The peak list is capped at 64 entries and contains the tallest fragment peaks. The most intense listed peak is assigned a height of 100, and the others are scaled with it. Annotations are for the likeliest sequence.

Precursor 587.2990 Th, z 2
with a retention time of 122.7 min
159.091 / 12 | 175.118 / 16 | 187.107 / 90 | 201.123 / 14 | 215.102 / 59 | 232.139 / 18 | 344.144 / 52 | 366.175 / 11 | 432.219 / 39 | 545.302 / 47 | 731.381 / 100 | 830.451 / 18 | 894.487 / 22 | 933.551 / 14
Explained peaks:
ion	m/z
y1	175.118
y2	232.139
y4	432.219
y5	545.302
y6	731.381
y7	830.451
b2	215.102
b3	344.144
a2	187.107
W immonium	159.091
Potential peptides:
1) DVEVWIAEGR, 99%
Modified residues: none
Chemical formula: C52H80N14O17
Error: +0.7 ppm
Explained intensity: 88%
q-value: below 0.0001
Protein: Ribosomal large subunit pseudouridine synthase B (rluB, Q9HZ55)
Location: 30-39
Neutral mass: 1172.583 Da

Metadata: Sample origin: Pseudomonas aeruginosa PAO1. Sample conditions: material: cells; medium: M9 minimal medium; time: 16 h (mid-log phase). Digestion enzyme: trypsin. Analysis was carried out on Q Exactive.